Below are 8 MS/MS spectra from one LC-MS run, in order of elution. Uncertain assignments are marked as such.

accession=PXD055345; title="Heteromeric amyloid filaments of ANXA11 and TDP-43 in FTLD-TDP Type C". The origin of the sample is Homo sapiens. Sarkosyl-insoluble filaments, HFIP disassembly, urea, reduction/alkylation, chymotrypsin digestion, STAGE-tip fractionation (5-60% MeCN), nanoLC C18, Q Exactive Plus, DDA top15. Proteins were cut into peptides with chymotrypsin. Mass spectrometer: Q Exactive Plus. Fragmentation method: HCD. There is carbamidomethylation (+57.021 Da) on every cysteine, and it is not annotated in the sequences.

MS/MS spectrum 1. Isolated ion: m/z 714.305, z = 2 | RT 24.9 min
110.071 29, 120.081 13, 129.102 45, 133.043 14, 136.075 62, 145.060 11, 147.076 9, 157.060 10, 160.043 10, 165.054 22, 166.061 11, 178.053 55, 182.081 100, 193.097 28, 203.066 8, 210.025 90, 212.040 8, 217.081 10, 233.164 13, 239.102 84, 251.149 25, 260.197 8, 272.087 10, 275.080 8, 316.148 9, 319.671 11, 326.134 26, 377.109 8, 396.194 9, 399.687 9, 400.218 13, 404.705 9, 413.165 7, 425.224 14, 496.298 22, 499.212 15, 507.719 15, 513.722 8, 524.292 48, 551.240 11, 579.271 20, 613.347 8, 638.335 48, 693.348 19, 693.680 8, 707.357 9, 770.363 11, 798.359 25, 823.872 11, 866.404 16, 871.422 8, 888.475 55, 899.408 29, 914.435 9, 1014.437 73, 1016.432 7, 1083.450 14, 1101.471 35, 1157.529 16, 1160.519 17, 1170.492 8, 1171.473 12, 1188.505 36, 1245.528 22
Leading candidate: RGPNVNCTDSSGY with an M+1 precursor
How sure: 0.99
Peak identities:
y1 182.081
y2 239.102
y3 326.134
y4 413.165
b4 425.224
b5 524.292
b6 638.335
b6++ 319.671
b7 798.359
b7++ 399.687
b8 899.408
b9 1014.437
b9++ 507.719
b10 1101.471
b10++ 551.240
b11 1188.505
b12 1245.528
b9-NH3++ 499.212
b10-H2O 1083.450
b11-H2O 1170.492
b11-NH3 1171.473
a5 496.298
a8 871.422
int(SG) 145.060
int(DS) 203.066
int(TD) 217.081
int(NC) 275.080
int(CTD) 377.109
imm C(cam) 133.043
imm Y 136.075

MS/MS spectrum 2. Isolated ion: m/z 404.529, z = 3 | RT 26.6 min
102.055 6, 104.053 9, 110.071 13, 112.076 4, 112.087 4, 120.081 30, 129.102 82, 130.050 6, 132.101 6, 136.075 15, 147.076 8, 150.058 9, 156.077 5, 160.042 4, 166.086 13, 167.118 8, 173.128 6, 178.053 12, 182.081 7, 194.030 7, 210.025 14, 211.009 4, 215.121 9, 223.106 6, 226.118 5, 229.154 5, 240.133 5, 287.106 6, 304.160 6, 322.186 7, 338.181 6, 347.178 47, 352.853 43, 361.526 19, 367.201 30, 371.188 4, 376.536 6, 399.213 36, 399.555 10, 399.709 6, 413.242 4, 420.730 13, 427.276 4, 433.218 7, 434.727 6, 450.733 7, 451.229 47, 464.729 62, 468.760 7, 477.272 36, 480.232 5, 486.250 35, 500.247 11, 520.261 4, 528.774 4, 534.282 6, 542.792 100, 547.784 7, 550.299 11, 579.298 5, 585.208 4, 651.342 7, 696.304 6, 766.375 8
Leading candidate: NSDKDTVERF with an M+1 precursor
How sure: 0.90
Peak identities:
y1 166.086
y2 322.186
y3 451.229
y3++ 226.118
y4 550.299
y5 651.342
y6 766.375
b4++ 223.106
y3-H2O 433.218
imm E 102.055
imm R-NH3 112.087
imm F 120.081

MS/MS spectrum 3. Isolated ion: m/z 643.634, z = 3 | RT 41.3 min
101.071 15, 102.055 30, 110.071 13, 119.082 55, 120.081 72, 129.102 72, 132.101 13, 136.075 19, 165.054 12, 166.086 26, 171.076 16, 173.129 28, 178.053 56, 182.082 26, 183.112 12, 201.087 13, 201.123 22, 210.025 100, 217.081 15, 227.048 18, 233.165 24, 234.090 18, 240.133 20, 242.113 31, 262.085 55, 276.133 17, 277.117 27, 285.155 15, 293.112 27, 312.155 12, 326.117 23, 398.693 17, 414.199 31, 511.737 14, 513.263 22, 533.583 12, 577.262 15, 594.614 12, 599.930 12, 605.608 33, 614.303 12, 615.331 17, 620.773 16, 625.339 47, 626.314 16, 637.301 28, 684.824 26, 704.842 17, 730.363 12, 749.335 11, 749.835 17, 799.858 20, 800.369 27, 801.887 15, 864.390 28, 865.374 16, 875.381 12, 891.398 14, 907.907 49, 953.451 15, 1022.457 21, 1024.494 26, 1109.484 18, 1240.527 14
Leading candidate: LSETEKMSPEDRAKCF with an M+1 precursor
How sure: 0.99
Peak identities:
y1 166.086
y2 326.117
y6++ 398.693
y8 1022.457
y8++ 511.737
y9 1109.484
y10 1240.527
y10++ 620.773
y11++ 684.824
y12++ 749.335
y13++ 799.858
y14++ 864.390
y15++ 907.907
b2 201.123
b14++ 801.887
b2-H2O 183.112
b3-H2O 312.155
a2 173.129
p-H2O+++ 637.301
imm E 102.055
imm F 120.081
y12++ iso1 749.835

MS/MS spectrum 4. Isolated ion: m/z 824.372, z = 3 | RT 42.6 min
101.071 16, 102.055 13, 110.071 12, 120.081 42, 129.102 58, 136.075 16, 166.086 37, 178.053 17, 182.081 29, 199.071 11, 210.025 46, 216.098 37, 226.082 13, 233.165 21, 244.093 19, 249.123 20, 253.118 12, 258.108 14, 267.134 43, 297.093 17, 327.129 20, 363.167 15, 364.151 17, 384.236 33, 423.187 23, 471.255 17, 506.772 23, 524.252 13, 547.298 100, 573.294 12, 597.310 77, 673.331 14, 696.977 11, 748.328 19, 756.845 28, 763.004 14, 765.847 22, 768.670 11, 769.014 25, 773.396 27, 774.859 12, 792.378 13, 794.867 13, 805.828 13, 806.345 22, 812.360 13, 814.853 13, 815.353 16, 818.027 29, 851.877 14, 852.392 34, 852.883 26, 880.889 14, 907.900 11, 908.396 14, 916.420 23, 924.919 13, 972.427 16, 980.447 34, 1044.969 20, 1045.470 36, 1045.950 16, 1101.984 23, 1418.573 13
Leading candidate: RAGVYPEKDQAEN(deam)EDGAQENTF with an M+2 precursor
How sure: 0.55
Other contenders: RAGVYPEKDQ(deam)AENEDGAQENTF with an M+2 precursor [0.35]
Peak identities (top candidate):
y1 166.086
y2 267.134
b4 384.236
b5 547.298
b7 773.396
b14++ 794.867
b15++ 852.392
b16++ 880.889
b17++ 916.420
b18++ 980.447
b19++ 1044.969
b20++ 1101.984
y2-H2O 249.123
y3-H2O 363.167
y3-NH3 364.151
y7-H2O 748.328
b17-NH3++ 907.900
p-NH3+++ 818.027
int(DGA) 244.093
imm Q 101.071
imm E 102.055
imm F 120.081
imm Y 136.075
b17-NH3++ iso1 908.396
b19++ iso1 1045.470

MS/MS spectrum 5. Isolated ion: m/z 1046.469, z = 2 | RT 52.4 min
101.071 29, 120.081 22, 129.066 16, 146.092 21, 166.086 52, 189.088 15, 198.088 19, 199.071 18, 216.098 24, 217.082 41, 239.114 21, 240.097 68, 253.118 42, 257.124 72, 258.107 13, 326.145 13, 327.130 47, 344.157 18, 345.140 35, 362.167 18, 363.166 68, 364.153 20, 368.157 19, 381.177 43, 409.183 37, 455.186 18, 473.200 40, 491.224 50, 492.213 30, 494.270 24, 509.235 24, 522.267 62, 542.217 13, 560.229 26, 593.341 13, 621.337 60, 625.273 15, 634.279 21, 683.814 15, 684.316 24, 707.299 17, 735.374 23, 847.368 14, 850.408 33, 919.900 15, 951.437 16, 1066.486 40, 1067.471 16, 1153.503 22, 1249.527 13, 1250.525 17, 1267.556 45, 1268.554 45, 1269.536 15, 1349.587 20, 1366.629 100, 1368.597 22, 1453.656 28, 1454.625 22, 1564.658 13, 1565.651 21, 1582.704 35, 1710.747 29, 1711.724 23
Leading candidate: SPSHIVNDTDSNVSEQQSF with an M+1 precursor
How sure: 0.99
Peak identities:
y1 166.086
y2 253.118
y3 381.177
y4 509.235
b4 409.183
b5 522.267
b6 621.337
b7 735.374
b8 850.408
b9 951.437
b10 1066.486
b11 1153.503
b12 1267.556
b12++ 634.279
b13 1366.629
b13++ 683.814
b14 1453.656
b15 1582.704
b16 1710.747
b17++ 919.900
y3-H2O 363.166
y3-NH3 364.153
y4-H2O 491.224
y4-NH3 492.213
y6-H2O 707.299
b12-H2O 1249.527
b12-NH3 1250.525
b12-H2O++ 625.273
b13-NH3 1349.587
b15-NH3 1565.651
b16-NH3++ 847.368
a5 494.270
a6 593.341
int(DT-CO) 189.088
int(QS-H2O) 198.088
int(DT-H2O) 199.071
int(QS) 216.098
int(DT) 217.082
int(EQ-H2O) 240.097
int(QQ) 257.124
int(EQ) 258.107
int(QQS-H2O) 326.145
int(SEQ-H2O) 327.130
int(QQS) 344.157
int(SEQ) 345.140
int(SEQQ) 473.200
imm Q 101.071
imm F 120.081
b13++ iso1 684.316
b12 iso1 1268.554

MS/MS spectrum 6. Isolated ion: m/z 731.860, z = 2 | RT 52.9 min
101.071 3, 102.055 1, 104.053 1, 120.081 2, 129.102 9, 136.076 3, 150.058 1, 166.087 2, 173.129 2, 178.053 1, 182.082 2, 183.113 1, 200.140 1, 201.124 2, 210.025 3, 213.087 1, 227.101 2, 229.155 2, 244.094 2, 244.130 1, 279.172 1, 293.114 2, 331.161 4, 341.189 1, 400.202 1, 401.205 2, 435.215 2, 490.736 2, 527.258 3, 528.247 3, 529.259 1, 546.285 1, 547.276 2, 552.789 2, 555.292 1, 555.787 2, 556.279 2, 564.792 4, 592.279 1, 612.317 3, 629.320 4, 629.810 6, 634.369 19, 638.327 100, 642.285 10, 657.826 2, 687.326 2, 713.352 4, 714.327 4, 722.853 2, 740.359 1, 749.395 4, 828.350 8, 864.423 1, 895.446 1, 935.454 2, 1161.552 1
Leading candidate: ADPSRADDARQLF with an M+1 precursor
How sure: 0.99
Peak identities:
y1 166.087
y2 279.172
y5 634.369
y6 749.395
y7 864.423
y8 935.454
y9++ 546.285
y11++ 638.327
b5 527.258
b8 828.350
b10++ 528.247
b11++ 592.279
y11-H2O++ 629.320
y11-NH3++ 629.810
y12-NH3++ 687.326
int(DP) 213.087
int(PSRADD) 642.285
imm Q 101.071
imm F 120.081

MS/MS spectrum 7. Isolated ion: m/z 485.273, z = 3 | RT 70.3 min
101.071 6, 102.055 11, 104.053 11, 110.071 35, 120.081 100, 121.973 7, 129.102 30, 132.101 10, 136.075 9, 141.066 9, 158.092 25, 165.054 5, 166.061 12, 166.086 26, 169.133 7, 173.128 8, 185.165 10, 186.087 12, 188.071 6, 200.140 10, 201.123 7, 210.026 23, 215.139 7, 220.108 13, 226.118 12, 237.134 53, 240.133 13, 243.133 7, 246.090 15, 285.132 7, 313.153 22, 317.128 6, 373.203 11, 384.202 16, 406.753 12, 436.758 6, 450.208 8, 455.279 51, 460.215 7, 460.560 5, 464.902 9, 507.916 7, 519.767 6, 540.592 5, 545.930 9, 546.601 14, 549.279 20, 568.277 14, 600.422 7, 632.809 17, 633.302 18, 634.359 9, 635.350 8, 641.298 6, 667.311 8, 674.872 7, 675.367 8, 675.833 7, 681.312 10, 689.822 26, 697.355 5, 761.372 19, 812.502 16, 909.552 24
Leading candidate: NAMNLPPDKARLL with an M+1 precursor
How sure: 0.99
Peak identities:
y1 132.101
y5 600.422
y7 812.502
y7++ 406.753
y8 909.552
y8++ 455.279
y11++ 634.359
b2 186.087
b3 317.128
b6 641.298
a2 158.092
imm M 104.053

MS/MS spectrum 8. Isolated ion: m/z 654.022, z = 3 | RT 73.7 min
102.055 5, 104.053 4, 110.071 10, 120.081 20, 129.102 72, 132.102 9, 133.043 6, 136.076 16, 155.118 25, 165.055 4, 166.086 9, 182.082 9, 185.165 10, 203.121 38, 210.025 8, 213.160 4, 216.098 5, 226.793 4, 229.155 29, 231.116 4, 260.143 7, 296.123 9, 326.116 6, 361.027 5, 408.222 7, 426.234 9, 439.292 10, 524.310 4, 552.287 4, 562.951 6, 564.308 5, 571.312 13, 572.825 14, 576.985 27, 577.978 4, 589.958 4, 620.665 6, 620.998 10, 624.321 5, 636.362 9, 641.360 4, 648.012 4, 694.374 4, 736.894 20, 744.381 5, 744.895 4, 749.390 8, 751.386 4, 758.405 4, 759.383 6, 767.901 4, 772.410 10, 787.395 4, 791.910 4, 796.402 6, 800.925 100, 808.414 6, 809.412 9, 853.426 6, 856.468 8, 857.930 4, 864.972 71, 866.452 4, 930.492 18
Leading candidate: VMKGAPERILDRCSTIL with an M+1 precursor
How sure: 0.99
Peak identities:
y1 132.102
y6 749.390
y12++ 736.894
y13++ 772.410
y14++ 800.925
y15++ 864.972
y15+++ 576.985
y16++ 930.492
y16+++ 620.665
b2 231.116
b15++ 857.930
y14-H2O++ 791.910
y15-NH3++ 856.468
b8-H2O++ 426.234
a2 203.121
p-NH3+++ 648.012
int(MK) 260.143
imm E 102.055
imm M 104.053
imm C(cam) 133.043
y16+++ iso1 620.998